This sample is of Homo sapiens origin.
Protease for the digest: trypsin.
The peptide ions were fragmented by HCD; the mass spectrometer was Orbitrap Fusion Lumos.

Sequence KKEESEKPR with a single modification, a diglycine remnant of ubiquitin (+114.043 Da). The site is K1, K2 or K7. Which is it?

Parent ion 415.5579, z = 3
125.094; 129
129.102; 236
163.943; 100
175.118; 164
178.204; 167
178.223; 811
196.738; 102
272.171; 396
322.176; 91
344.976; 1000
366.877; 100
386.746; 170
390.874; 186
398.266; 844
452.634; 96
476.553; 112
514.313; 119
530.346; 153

The modification is assigned to K7: KKEESEK(+114.04)PR. The site that agrees with b2++ at 129.102, y4++ at 322.176 and y3 at 514.313 is K7 and not K2. For b2++ at 129.102, y4++ at 322.176 and y3 at 514.313, K7 gives a match and placement on K1 gives none.

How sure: 0.98
Peak labels: 129.102 (b2++); 175.118 (y1); 272.171 (y2); 322.176 (y4++); 514.313 (y3)